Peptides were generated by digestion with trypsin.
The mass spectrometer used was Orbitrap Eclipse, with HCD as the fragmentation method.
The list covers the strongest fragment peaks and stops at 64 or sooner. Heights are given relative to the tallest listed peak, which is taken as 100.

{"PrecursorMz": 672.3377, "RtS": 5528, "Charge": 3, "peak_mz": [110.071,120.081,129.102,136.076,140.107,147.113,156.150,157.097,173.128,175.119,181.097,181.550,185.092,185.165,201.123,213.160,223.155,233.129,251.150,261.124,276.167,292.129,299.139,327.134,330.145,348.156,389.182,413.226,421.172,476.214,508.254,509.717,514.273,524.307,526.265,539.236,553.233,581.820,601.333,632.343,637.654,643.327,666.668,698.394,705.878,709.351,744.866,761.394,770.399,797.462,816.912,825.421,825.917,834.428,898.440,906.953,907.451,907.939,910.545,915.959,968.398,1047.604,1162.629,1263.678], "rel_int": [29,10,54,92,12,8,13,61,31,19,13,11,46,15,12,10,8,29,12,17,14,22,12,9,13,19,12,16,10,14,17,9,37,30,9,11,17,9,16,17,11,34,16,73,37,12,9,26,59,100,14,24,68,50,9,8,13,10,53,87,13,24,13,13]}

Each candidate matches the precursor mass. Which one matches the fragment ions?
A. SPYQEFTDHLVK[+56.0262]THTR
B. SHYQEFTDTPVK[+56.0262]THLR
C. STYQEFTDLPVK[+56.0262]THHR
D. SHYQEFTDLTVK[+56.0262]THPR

Answer: A
Series b and y, matched ions: 22 for A, 1 for B, 1 for C and 1 for D.

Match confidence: probable
Identified fragments: 110.071 -> imm. H, 120.081 -> imm. F, 136.076 -> imm. Y, 157.097 -> a2, 175.119 -> y1, 185.092 -> b2, 185.165 -> LV-CO internal, 213.160 -> LV internal, 223.155 -> HL-CO internal, 233.129 -> PY-CO internal, 251.150 -> HL internal, 261.124 -> PY internal, 276.167 -> y2, 292.129 -> YQ internal, 330.145 -> b3-H2O, 348.156 -> b3, 389.182 -> PYQ internal, 413.226 -> y3, 421.172 -> YQE internal, 476.214 -> b4, 514.273 -> y4, 524.307 -> y8++, 553.233 -> b9++, 581.820 -> y9++, 632.343 -> y10++, 643.327 -> y15+++, 666.668 -> precursor-NH3+++, 698.394 -> y5, 705.878 -> y11++, 761.394 -> y12-H2O++, 770.399 -> y12++, 797.462 -> y6, 825.421 -> y13-H2O++, 825.917 -> y13-NH3++, 834.428 -> y13++, 906.953 -> y14-H2O++, 907.451 -> y14-NH3++, 910.545 -> y7, 915.959 -> y14++, 968.398 -> b8, 1047.604 -> y8, 1162.629 -> y9, 1263.678 -> y10